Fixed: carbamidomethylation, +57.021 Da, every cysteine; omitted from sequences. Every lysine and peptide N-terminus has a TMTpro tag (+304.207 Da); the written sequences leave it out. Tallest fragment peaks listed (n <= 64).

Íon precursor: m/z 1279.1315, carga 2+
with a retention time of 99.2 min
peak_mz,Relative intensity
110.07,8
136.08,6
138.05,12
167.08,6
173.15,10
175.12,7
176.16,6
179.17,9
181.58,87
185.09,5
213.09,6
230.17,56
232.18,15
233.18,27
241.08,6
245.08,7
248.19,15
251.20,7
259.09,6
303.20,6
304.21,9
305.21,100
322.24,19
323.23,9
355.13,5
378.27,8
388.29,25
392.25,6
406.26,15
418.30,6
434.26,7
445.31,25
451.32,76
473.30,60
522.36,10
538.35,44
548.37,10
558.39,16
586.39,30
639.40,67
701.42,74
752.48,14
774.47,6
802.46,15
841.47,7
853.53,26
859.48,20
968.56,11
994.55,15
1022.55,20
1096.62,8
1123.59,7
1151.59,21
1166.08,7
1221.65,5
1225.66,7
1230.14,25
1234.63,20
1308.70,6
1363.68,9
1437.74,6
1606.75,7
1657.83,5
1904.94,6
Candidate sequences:
  PALDTGYET[+79.9663]EQDTITSK | very strong
Modified residues: phosphorylation on T9
Molecular formula: C95[13C]14H176N21[15N]4O42P
Explained intensity: 63%
Source protein: Semaphorin-4D (Sema4d, O09126)
Location: 808-824
Measured neutral mass: 2556.248 Da
Order not fixed by the main ion series: P1-A2
Ions assigned: 305.21 cleaved tag, 451.32 y1, 701.42 b4, 639.40 y3, 473.30 b2, 538.35 y2, 586.39 b3, 853.53 y5, 1230.14 p-H3PO4^2, 445.31 a2, 1151.59 b8, 859.48 b6, 1022.55 b7, 1234.63 b9-H3PO4, 558.39 a3, 802.46 b5, 994.55 a7, 752.48 y4, 968.56 y6, 1363.68 b10-H3PO4, 1096.62 y7, 1225.66 y8, 1123.59 a8, 841.47 b6-H2O, 1606.75 b12-H3PO4, 774.47 a5, 1437.74 y10-H3PO4, 136.08 Imm-Y, 1308.70 y9-H3PO4, 1657.83 y12-H3PO4

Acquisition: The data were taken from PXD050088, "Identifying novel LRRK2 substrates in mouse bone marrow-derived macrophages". In terms of species, the sample is from Mus musculus. Protein cleavage by trypsin. Which instrument and fragmentation? Orbitrap Eclipse and HCD.